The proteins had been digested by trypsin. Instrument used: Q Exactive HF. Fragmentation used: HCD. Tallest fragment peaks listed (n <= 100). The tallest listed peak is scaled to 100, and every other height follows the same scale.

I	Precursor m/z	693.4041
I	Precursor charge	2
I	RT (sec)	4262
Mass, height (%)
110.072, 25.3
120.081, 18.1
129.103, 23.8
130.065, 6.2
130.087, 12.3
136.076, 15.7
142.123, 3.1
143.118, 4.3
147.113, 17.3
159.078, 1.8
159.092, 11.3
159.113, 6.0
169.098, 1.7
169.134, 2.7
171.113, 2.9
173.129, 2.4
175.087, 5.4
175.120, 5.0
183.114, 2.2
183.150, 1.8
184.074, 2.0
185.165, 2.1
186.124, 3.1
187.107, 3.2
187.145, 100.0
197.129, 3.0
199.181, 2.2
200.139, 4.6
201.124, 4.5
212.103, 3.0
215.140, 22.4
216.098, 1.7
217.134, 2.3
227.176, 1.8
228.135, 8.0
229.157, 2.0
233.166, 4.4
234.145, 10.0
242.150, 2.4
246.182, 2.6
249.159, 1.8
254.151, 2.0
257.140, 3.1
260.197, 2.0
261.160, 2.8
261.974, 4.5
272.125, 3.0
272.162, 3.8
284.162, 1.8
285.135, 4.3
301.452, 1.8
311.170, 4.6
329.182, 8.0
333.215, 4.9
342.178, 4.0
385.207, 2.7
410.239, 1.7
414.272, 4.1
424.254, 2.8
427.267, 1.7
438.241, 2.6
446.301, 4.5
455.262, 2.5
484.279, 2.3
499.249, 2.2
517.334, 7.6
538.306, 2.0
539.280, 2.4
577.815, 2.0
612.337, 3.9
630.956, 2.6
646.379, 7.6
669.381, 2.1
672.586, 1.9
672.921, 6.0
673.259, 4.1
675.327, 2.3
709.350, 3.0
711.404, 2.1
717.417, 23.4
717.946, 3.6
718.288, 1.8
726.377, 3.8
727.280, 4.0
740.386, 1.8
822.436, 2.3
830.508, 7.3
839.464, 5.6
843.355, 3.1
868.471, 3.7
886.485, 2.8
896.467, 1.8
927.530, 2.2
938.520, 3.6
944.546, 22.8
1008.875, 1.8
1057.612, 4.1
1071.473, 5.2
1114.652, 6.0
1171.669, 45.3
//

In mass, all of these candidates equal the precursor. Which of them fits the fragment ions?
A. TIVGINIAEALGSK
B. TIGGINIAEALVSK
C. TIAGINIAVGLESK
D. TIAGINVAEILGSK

B; TIGGINIAEALVSK. b and y ions with a match: 4 for A, 14 for B, 4 for C and 8 for D.

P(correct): 99%
Annotated peaks: 147.11 y1, 234.15 y2, 333.22 y3, 446.30 y4, 517.33 y5, 646.38 y6, 717.42 y7, 830.51 y8, 944.55 y9, 1114.65 y11, 1171.67 y12, 215.14 b2, 272.16 b3, 329.18 b4, 129.10 y1-H2O, 130.09 y1-NH3, 927.53 y9-NH3, 197.13 b2-H2O, 254.15 b3-H2O, 311.17 b4-H2O, 424.25 b5-H2O, 538.31 b6-H2O, 539.28 b6-NH3, 187.15 a2, 143.12 IG-CO internal, 159.11 VS-CO internal, 169.10 VS-H2O internal, 171.11 IG internal, 187.11 VS internal, 200.14 IN-CO internal, 228.14 IN internal, 272.13 AEA internal, 342.18 GGIN internal, 385.21 IAEA internal